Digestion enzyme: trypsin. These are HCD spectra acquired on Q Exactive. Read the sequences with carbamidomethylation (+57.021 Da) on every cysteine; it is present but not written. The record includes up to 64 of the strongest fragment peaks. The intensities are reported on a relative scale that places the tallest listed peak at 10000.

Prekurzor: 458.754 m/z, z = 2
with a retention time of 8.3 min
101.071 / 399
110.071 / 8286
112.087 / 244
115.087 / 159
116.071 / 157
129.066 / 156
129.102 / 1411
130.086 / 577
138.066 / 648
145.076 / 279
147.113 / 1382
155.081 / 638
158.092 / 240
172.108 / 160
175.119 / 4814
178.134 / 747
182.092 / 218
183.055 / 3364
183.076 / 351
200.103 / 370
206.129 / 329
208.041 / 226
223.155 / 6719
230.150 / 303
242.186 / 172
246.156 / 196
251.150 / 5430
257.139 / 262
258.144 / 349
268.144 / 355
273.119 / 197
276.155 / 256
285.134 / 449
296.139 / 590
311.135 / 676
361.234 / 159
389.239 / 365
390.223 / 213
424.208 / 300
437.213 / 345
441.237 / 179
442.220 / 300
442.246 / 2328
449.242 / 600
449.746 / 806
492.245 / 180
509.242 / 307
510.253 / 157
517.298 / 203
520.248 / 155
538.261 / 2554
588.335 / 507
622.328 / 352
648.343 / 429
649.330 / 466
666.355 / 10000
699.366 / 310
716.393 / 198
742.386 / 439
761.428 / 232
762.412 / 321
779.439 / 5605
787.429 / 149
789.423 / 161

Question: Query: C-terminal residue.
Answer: R, that is, arginine.

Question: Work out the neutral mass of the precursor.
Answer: 915.493 Da, the result of (m/z minus 1.00728) times 2.

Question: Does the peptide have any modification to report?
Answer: No modifications to list.

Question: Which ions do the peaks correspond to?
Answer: 110.071 imm H; 112.087 imm R-NH3; 158.092 y1-NH3; 175.119 y1; 223.155 a2; 230.150 internal KT; 242.186 internal LK; 251.150 b2; 273.119 y2-NH3; 361.234 b3-H2O; 390.223 y6 2+; 437.213 y3; 449.746 p-H2O 2+; 492.245 internal KTFD; 520.248 y4-H2O; 538.261 y4; 648.343 y5-H2O; 649.330 y5-NH3; 666.355 y5; 742.386 b6; 761.428 y6-H2O; 762.412 y6-NH3; 779.439 y6

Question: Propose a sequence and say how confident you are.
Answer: HLKTFDR
Match probability: 99%